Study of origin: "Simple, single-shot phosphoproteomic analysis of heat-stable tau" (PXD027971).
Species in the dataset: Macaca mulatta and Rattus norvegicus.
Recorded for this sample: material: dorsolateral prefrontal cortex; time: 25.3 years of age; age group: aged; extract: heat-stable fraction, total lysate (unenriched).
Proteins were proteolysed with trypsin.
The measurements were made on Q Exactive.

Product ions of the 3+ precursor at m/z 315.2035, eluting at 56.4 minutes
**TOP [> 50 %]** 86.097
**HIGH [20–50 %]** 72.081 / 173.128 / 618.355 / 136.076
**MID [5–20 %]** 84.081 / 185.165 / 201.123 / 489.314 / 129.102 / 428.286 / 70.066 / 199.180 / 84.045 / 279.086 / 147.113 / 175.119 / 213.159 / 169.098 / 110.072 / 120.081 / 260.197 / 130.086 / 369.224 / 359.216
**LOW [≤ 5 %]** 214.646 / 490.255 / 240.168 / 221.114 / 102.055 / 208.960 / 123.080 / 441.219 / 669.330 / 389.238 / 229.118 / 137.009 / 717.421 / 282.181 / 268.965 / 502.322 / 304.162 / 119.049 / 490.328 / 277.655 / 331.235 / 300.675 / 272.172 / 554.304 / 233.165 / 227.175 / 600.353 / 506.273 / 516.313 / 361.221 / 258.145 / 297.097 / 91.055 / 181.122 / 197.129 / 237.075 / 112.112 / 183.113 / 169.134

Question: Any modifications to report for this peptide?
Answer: No, none to report.

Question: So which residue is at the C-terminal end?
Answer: The residue is lysine (K).

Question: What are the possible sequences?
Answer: LLVESVRK, probability 98%

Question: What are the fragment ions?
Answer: y1 147.11; y4 489.31; y5 618.36; y6 717.42; y6^2 359.22; b2 227.18; y1-H2O 129.10; y1-NH3 130.09; y5-H2O^2 300.68; a2 199.18; immonium V 72.08; immonium E-H2O 84.05; immonium K-NH3 84.08; immonium L/I 86.10; immonium E 102.06